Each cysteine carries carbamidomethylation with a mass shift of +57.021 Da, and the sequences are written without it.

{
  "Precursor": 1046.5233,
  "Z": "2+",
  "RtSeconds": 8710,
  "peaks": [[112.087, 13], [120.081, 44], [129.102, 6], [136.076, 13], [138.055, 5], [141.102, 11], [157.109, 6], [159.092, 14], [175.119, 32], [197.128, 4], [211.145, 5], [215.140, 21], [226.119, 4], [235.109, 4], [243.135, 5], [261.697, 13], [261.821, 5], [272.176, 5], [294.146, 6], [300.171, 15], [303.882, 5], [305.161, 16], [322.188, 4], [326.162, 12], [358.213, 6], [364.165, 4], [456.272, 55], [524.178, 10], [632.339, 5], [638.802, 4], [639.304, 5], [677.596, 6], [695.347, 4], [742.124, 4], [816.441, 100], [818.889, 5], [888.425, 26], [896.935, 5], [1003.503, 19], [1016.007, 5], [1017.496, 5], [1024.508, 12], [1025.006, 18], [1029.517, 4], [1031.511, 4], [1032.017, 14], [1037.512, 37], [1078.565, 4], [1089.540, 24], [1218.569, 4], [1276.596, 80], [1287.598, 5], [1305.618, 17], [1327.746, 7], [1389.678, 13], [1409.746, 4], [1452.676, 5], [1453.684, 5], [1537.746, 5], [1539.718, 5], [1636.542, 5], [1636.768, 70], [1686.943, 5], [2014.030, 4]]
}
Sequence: IWRPSFSEGTDLFSFFR, probability 0.99
PTMs: none | Calculated monoisotopic mass: 2091.0214 Da | Precursor error: +5.1 ppm | Explained intensity: 72% | Cleavages seen: 10 of 16 | From protein: Alpha-2-macroglobulin-like protein 1 (A2ML1, A8K2U0) | Species: Homo sapiens | Observed mass: 2091.032 Da
What each peak is: 175.119 y1 | 322.188 y2 | 816.441 y6 | 1089.540 y9 | 1305.618 y11 | 1452.676 y12 | 1539.718 y13 | 1636.768 y14 | 818.889 y14²⁺ | 896.935 y15²⁺ | 300.171 b2 | 456.272 b3 | 1003.503 b8 | 1276.596 b11 | 638.802 b11²⁺ | 1389.678 b12 | 695.347 b12²⁺ | 157.109 y1-H2O | 305.161 y2-NH3 | 1287.598 y11-H2O | 888.425 y15-NH3²⁺ | 272.176 a2 | 1037.512 precursor-H2O²⁺ | 235.109 internal SF | 112.087 Imm-R-NH3 | 120.081 Imm-F | 159.092 Imm-W | 639.304 b11²⁺+i | 1453.684 y12+i

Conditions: The material is from Homo sapiens. Recorded for this sample: material: stimulated saliva; extract: LysC and trypsin digest; method: nano-LC C18 reversed phase, Q Exactive HF, top12 DDA HCD. Fragmentation | HCD.